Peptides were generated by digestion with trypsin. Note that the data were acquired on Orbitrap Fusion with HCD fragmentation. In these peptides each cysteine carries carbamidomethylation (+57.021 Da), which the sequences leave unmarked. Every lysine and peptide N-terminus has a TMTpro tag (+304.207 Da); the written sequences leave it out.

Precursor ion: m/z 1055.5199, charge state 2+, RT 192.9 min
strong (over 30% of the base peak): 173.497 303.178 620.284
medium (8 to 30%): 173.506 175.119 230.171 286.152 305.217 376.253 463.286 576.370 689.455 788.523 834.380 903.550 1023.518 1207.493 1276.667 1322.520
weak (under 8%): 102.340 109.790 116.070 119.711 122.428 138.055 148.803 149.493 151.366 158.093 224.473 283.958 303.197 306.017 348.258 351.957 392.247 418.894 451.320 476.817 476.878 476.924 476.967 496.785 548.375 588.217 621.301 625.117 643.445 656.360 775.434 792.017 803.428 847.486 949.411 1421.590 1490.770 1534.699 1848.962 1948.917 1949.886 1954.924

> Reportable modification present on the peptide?
No, there is none to report.

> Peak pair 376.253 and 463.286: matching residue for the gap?
The difference is 87.033, which corresponds to serine (S), residue mass 87.032.

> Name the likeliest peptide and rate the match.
{"ASLLVDEEDVDAMDQR": "very high"}

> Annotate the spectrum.
mz,ion
303.178,y(2)+
620.284,y(5)+
689.455,b(4)+
1207.493,y(10)+
834.380,y(7)+
376.253,b(1)+
576.370,b(3)+
463.286,b(2)+
788.523,b(5)+
903.550,b(6)+
175.119,y(1)+
1276.667,b(9)+
286.152,y(2)-NH3+
1322.520,y(11)+
305.217,tag ion
949.411,y(8)+
1421.590,y(12)+
548.375,a(3)+
1490.770,b(11)+
348.258,a(1)+
158.093,y(1)-NH3+

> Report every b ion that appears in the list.
b1, b2, b3, b4, b5, b6, b9 and b11.

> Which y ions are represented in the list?
y1, y2, y5, y7, y8, y10, y11 and y12.

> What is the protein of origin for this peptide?
Nuclear pore complex protein Nup98-Nup96 (Nup98, Q6PFD9), residues 996 to 1011.